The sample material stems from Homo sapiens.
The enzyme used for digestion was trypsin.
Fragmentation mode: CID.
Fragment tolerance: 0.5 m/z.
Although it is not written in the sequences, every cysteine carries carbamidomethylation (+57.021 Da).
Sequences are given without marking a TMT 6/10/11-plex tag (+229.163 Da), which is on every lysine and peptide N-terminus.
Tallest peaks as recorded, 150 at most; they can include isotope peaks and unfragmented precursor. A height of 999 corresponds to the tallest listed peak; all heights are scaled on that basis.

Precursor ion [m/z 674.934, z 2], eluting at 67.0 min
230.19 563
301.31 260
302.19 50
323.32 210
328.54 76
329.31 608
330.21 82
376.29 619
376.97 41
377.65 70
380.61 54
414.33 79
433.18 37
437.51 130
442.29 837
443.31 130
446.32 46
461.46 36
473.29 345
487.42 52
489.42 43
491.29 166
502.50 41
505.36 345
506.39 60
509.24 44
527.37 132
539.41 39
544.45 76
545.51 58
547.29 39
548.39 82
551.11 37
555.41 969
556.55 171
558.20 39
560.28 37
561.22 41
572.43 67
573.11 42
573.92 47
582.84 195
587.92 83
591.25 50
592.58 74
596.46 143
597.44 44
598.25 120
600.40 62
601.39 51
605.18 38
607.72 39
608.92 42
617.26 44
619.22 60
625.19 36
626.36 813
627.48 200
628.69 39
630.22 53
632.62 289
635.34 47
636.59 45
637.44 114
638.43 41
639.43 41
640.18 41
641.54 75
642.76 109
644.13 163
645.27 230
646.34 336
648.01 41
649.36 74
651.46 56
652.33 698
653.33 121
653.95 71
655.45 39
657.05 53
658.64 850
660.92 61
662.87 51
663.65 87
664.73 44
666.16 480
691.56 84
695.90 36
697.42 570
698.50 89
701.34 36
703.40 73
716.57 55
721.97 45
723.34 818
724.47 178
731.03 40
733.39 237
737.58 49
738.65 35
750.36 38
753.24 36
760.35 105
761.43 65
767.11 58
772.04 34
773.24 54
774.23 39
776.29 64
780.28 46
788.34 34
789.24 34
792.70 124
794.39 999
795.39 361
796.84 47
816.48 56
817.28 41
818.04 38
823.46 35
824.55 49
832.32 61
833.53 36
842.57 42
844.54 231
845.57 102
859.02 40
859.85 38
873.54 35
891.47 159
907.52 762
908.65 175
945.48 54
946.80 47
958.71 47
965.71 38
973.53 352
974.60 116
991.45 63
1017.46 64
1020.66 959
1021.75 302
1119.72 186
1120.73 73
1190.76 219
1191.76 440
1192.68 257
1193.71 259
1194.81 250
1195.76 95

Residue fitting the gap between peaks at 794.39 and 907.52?
The interval measures 113.13 and matches leucine or isoleucine (L/I), residue mass 113.08.

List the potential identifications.
VLLAAFEK
Match confidence: confident, 99%

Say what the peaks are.
301.31 a1
329.31 b1
376.29 y1
414.33 a2
442.29 b2
443.31 b2 isotope
505.36 y2
506.39 y2 isotope
527.37 a3
555.41 b3
556.55 b3 isotope
626.36 b4
627.48 b4 isotope
635.34 y3-NH3
652.33 y3
653.33 y3 isotope
666.16 p-H2O^2
697.42 b5
698.50 b5 isotope
723.34 y4
724.47 y4 isotope
794.39 y5
795.39 y5 isotope
844.54 b6
845.57 b6 isotope
907.52 y6
908.65 y6 isotope
973.53 b7
974.60 b7 isotope
1020.66 y7
1021.75 y7 isotope

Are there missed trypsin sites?
No missed cleavages.

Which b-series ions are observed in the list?
b1, b2, b3, b4, b5, b6 and b7.

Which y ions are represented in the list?
y1, y2, y3, y4, y5, y6 and y7.

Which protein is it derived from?
E3 ubiquitin-protein ligase MGRN1 (MGRN1, O60291), residues 219 to 226.